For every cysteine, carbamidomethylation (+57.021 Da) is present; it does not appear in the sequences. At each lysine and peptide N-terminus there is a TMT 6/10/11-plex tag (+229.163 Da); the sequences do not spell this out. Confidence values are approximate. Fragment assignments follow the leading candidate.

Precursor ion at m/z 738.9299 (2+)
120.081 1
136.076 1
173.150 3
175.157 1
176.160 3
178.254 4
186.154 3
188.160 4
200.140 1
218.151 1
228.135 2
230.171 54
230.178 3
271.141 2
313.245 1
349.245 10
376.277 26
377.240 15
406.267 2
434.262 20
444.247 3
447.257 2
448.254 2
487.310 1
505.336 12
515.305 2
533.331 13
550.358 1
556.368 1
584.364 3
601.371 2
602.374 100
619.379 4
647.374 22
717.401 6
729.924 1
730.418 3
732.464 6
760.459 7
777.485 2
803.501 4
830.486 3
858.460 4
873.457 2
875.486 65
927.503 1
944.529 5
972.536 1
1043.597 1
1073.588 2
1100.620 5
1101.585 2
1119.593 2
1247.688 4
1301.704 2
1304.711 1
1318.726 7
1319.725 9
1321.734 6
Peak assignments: 376.277 (y1+) | 602.374 (y3+) | 717.401 (y4+) | 830.486 (y5+) | 944.529 (y6+) | 1043.597 (y7+) | 1100.620 (y8+) | 377.240 (b1+) | 434.262 (b2+) | 533.331 (b3+) | 647.374 (b4+) | 760.459 (b5+) | 875.486 (b6+) | 972.536 (b7+) | 1101.585 (b8+) | 487.310 (y2-H2O+) | 584.364 (y3-H2O+) | 927.503 (y6-NH3+) | 858.460 (b6-NH3+) | 349.245 (a1+) | 406.267 (a2+) | 505.336 (a3+) | 619.379 (a4+) | 732.464 (a5+) | 1073.588 (a8+) | 729.924 (prec-H2O++) | 730.418 (prec-NH3++) | 200.140 (internal-NL-CO) | 228.135 (internal-NL) | 271.141 (internal-GVN) | 120.081 (Imm-F) | 230.171 (cleaved tag)
Possible sequences:
  FGVNLDPEK: confident, 99%
Modified residues: only the fixed ones
Molecular formula: C62[13C]8H111N13[15N]2O19
Calculated monoisotopic mass: 1475.8390 Da
Protein: Aminotransferase class I and II (Dhaf_3098, B8G060)
Precursor neutral mass: 1475.845 Da

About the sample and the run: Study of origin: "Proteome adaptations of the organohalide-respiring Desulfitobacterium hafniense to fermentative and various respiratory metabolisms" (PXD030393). Organism of origin: Desulfitobacterium hafniense DCB-2. Conditions of this sample: strain: DCB-2; material: cells; extract: OFF-Gel peptide fraction; fraction: 02. Digestion of the proteins employed trypsin. Acquired on Orbitrap Fusion Lumos with HCD.